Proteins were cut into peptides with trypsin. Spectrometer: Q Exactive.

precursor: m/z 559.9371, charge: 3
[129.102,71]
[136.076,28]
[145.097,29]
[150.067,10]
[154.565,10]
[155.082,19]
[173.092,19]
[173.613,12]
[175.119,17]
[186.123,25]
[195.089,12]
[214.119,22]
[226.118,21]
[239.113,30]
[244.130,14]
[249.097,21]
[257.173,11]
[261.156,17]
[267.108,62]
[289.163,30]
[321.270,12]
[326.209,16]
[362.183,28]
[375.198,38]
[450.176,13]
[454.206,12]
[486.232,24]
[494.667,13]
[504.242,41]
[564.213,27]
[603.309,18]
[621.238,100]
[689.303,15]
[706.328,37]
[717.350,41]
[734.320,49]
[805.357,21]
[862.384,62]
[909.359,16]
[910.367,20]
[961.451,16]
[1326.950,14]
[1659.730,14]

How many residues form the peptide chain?
Number of residues: 16.

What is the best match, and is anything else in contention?
[-17.0265]-QSNHNGLAGVNVENNK 99%

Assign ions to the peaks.
129.10 = y1-H2O | 186.12 = internal VN-CO | 214.12 = internal VN | 244.13 = y2-NH3 | 261.16 = y2 | 375.20 = y3 | 450.18 = b4 | 486.23 = y4-H2O | 504.24 = y4 | 564.21 = b5 | 603.31 = y5 | 621.24 = b6 | 706.33 = a7 | 717.35 = y6 | 734.32 = b7 | 805.36 = b8 | 862.38 = b9 | 961.45 = b10

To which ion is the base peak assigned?
m/z 621.238 is b6: the first 6 residues (QSNHNG), charge 1+.

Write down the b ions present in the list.
b4, b5, b6, b7, b8, b9 and b10.